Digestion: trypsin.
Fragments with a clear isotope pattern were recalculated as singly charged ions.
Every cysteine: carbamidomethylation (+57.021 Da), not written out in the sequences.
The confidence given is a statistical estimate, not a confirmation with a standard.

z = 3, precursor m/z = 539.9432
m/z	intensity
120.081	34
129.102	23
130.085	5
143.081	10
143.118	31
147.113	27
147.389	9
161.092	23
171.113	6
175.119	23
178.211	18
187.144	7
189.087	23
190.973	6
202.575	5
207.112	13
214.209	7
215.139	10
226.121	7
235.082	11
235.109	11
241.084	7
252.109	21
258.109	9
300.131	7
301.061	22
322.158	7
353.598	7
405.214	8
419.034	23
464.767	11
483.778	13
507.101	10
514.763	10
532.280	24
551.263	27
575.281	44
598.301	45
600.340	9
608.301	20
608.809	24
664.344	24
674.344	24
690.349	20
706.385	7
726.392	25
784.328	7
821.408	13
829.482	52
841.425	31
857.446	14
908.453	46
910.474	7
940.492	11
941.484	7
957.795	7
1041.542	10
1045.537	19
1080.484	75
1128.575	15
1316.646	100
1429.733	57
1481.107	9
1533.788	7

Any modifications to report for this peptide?
Negative.

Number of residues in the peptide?
Residue count: 14.

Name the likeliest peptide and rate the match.
1. STLTSSTVDKPYYR	confident

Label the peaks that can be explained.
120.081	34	unassigned
129.102	23	unassigned
130.085	5	unassigned
143.081	10	unassigned
143.118	31	unassigned
147.113	27	unassigned
147.389	9	unassigned
161.092	23	a2
171.113	6	unassigned
175.119	23	y1
178.211	18	unassigned
187.144	7	unassigned
189.087	23	b2
190.973	6	unassigned
202.575	5	unassigned
207.112	13	unassigned
214.209	7	unassigned
215.139	10	unassigned
226.121	7	unassigned
235.082	11	unassigned
235.109	11	unassigned
241.084	7	unassigned
252.109	21	unassigned
258.109	9	unassigned
300.131	7	unassigned
301.061	22	unassigned
322.158	7	unassigned
353.598	7	unassigned
405.214	8	unassigned
419.034	23	unassigned
464.767	11	unassigned
483.778	13	unassigned
507.101	10	unassigned
514.763	10	unassigned
532.280	24	unassigned
551.263	27	unassigned
575.281	44	unassigned
598.301	45	y4
600.340	9	unassigned
608.301	20	y10++
608.809	24	unassigned
664.344	24	unassigned
674.344	24	unassigned
690.349	20	unassigned
706.385	7	unassigned
726.392	25	y5
784.328	7	unassigned
821.408	13	unassigned
829.482	52	unassigned
841.425	31	y6
857.446	14	unassigned
908.453	46	unassigned
910.474	7	unassigned
940.492	11	y7
941.484	7	unassigned
957.795	7	unassigned
1041.542	10	y8
1045.537	19	unassigned
1080.484	75	unassigned
1128.575	15	y9
1316.646	100	y11
1429.733	57	y12
1481.107	9	unassigned
1533.788	7	unassigned

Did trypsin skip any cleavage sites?
No site was missed.

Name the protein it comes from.
Ubiquitin carboxyl-terminal hydrolase (LOC113498863, A0A7E5W2H3, Trichoplusia ni), residues 22 to 35.